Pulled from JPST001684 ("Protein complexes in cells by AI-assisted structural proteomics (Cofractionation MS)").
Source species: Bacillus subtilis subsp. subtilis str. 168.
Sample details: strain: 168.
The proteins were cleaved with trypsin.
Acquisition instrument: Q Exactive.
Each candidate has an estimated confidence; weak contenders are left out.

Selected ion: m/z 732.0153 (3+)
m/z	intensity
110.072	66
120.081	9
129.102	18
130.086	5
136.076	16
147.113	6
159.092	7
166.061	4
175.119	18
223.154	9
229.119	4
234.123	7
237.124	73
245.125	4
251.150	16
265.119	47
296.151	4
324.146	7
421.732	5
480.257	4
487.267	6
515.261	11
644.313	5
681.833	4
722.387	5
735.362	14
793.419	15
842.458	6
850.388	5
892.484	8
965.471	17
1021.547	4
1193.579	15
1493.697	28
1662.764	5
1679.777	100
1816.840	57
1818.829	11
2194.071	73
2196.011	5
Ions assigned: 175.119 (y(1)) | 735.362 (y(5)) | 850.388 (y(6)) | 681.833 (y(10)²⁺) | 1493.697 (y(11)) | 1679.777 (y(12)) | 1816.840 (y(13)) | 965.471 (y(14)²⁺) | 265.119 (b(2)) | 515.261 (b(4)) | 245.125 (y(2)-NH3) | 1662.764 (y(12)-NH3) | 237.124 (a(2)) | 487.267 (a(4)) | 223.154 (internal LH-CO) | 251.150 (internal LH) | 296.151 (internal HW-CO) | 324.146 (internal HW) | 110.072 (imm H) | 136.076 (imm Y) | 159.092 (imm W)
What it could be:
  TYLHWMENIRDWC[+71.0371]ISR - 90%
Protein match: Valine--tRNA ligase (valS, Q05873)
Species: Bacillus subtilis
Precursor neutral mass: 2193.024 Da